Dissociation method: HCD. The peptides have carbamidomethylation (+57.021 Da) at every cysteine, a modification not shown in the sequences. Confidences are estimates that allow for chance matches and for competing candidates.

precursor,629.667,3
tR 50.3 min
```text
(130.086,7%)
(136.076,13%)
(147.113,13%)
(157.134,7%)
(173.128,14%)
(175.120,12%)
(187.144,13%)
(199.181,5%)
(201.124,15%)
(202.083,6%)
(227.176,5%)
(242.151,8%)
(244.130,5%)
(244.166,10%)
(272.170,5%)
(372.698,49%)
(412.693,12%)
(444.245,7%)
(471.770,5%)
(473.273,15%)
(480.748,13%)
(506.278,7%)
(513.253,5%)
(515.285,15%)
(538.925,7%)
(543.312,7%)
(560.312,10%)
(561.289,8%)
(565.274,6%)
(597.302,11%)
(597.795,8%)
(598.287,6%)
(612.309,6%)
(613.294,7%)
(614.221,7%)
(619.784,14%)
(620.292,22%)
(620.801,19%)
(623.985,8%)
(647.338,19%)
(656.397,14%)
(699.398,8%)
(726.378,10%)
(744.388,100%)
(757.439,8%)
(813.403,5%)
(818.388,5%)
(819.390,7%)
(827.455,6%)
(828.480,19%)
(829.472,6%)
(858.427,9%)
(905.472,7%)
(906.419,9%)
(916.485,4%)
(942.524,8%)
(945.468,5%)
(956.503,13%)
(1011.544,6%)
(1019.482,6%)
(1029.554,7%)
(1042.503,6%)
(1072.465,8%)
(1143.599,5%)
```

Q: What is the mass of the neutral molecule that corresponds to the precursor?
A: From (m/z − 1.00728) × 3 we get 1885.979 Da.

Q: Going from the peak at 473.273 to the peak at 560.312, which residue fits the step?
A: Peak-to-peak difference 87.039; matches serine (S), residue mass 87.032.

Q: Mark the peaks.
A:
744.388	y8
372.698	y8 2+
828.480	b8
647.338	y7
473.273	y5
201.124	b2
515.285	b10 2+
656.397	b6
173.128	a2
147.113	y1
560.312	y6
726.378	y8-H2O
858.427	y9
757.439	b7
942.524	b9
623.985	p-NH3 3+
1029.554	b10
444.245	b4
130.086	y1-NH3
543.312	b5
506.278	b10-H2O 2+
202.083	int NS
612.309	b12-NH3 2+
1011.544	b10-H2O
945.468	y10
1143.599	b11
471.770	b9 2+
244.130	int DK

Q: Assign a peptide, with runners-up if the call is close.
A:
- VTDKVLTANSNPSSPSAAK	0.99

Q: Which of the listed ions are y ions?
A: y1, y5, y6, y7, y8, y9 and y10.

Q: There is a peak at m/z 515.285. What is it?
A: The ion b10 2+ gives the peak at m/z 515.285; it corresponds to the first 10 residues (VTDKVLTANS), charge 2+.

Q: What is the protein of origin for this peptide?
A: MRG/MORF4L-binding protein (MRGBP, Q9NV56), residues 182 to 200.